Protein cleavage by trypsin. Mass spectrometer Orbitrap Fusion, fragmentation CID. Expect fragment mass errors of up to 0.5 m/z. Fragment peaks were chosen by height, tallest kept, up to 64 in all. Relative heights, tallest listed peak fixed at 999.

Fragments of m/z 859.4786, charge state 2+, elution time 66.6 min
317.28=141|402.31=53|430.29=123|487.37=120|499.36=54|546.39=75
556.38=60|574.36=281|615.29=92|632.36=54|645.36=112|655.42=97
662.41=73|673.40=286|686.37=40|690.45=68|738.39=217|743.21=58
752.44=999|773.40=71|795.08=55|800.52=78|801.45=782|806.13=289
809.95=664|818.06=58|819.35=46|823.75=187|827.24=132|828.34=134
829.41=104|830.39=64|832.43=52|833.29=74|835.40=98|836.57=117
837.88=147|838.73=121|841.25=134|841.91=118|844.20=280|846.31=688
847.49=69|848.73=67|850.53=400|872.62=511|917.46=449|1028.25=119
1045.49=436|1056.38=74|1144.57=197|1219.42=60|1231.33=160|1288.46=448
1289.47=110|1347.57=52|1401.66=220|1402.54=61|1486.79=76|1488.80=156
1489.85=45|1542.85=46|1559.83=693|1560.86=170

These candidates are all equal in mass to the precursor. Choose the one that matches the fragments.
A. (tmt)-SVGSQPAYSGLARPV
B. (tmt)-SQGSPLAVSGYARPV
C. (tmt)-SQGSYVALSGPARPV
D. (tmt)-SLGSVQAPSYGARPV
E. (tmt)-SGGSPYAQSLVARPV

Candidate D, (tmt)-SLGSVQAPSYGARPV. Matched b and y ions by option: 5 for A, 9 for B, 5 for C, 21 for D and 6 for E.

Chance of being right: 99%
Identified fragments: 317.28 b1+; 402.31 a2+; 430.29 b2+; 487.37 b3+; 499.36 y5+; 546.39 a4+; 556.38 b4-H2O+; 574.36 b4+; 645.36 a5+ or y6-NH3+; 655.42 b5-H2O+; 662.41 y6+; 673.40 b5+; 752.44 b13++; 773.40 a6+; 801.45 b6+; 828.34 y8-H2O+; 846.31 y8+; 847.49 y8+ isotope; 850.53 parent-H2O++; 872.62 b7+; 917.46 y9+; 1045.49 y10+; 1056.38 b9+; 1144.57 y11+; 1219.42 b10+; 1288.46 y13+; 1289.47 y13+ isotope; 1347.57 b12+; 1401.66 y14+; 1402.54 y14+ isotope; 1486.79 b13-NH3+